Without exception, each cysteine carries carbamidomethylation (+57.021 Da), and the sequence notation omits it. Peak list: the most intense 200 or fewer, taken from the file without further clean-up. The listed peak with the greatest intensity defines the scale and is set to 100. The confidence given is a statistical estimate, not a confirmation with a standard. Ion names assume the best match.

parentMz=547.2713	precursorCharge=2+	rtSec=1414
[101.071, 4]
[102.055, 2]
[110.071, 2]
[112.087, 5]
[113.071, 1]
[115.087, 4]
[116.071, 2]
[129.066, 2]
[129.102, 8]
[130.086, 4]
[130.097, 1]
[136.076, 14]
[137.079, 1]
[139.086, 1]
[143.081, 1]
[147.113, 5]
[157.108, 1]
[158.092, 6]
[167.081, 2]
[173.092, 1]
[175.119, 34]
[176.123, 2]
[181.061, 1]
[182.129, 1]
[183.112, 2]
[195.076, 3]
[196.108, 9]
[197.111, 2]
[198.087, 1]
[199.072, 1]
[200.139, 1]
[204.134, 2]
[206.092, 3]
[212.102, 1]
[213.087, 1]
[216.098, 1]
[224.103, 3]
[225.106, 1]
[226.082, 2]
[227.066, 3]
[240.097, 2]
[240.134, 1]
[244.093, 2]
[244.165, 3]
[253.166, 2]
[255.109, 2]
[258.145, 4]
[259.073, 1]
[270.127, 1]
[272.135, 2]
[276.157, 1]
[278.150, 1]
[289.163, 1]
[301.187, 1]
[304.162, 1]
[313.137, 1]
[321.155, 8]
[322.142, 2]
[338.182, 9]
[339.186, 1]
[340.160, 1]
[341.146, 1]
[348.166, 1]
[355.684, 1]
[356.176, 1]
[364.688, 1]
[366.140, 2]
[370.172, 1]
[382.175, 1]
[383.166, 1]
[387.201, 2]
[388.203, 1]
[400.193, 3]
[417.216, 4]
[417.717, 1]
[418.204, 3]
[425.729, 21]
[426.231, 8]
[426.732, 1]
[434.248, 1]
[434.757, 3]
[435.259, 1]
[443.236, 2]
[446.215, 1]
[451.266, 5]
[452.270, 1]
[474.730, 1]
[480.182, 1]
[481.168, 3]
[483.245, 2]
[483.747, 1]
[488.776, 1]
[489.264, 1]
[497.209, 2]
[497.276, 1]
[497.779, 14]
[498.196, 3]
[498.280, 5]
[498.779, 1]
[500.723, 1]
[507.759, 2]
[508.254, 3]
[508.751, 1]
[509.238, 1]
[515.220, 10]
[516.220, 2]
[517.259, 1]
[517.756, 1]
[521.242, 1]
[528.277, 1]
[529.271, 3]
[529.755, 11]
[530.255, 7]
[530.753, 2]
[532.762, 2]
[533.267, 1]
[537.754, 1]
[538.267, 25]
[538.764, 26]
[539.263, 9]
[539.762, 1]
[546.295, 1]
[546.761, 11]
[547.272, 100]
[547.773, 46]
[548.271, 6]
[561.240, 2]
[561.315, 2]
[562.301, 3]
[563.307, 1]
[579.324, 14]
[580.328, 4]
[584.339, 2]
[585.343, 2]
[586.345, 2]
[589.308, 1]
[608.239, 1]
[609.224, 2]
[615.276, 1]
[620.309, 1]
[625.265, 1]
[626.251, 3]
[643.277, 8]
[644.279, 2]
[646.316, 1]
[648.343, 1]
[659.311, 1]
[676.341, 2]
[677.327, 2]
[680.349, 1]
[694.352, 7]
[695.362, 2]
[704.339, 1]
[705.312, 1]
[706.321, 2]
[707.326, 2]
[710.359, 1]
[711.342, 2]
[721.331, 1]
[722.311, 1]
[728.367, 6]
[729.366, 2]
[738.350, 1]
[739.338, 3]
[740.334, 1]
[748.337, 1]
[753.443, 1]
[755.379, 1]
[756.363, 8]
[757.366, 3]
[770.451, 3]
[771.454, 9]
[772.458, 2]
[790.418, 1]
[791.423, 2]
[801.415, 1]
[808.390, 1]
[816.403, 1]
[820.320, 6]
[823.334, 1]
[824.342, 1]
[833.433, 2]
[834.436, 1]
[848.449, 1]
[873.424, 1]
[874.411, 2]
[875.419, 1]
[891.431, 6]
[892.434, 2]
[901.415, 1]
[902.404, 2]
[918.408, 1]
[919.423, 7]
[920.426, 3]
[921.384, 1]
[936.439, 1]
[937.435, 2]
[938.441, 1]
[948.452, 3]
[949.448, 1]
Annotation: 175.119 y1 +R, 338.182 y2 +Y, 451.266 y3 +L, 694.352 y6 +EGG, 937.435 y8 +DQ, 272.135 b2 +RD, 400.193 b3 +Q, 643.277 b6 +EGG, 322.142 b6++, 756.363 b7 +L, 919.423 b8 +Y, 157.108 y1-H2O, 158.092 y1-NH3, 321.155 y2-NH3, 676.341 y6-H2O, 677.327 y6-NH3, 255.109 b2-NH3, 383.166 b3-NH3, 625.265 b6-H2O, 626.251 b6-NH3, 313.137 b6-H2O++, 738.350 b7-H2O, 739.338 b7-NH3, 370.172 b7-NH3++, 901.415 b8-H2O, 902.404 b8-NH3, 728.367 a7, 891.431 a8, 538.267 parent-H2O++, 538.764 parent-NH3++, 547.272 parent++, 216.098 internal DQ-CO, 244.093 internal DQ, 101.071 immonium Q, 102.055 immonium E, 112.087 immonium R-NH3, 136.076 immonium Y, 137.079 immonium Y M+1, 176.123 y1 M+1, 339.186 y2 M+1, 452.270 y3 M+1, 539.263 parent-NH3++ M+1, 539.762 parent-NH3++ M+2, 547.773 parent++ M+1, 548.271 parent++ M+2, 644.279 b6 M+1, 729.366 a7 M+1, 757.366 b7 M+1, 892.434 a8 M+1, 920.426 b8 M+1, 938.441 y8 M+1
ID: RDQEGGLYR
Conf.: tentative
Also possible: RDQEGLGYR (speculative)
The order of two neighbouring residues is in doubt.
Measured neutral mass: 1092.528 Da

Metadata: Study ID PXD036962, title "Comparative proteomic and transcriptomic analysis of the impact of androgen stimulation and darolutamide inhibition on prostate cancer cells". Species: Homo sapiens. The sample: strain: VCaP; material: prostate cancer cell line. enzyme=trypsin. Mass spectrometer: Q Exactive Plus. Fragmentation method: HCD.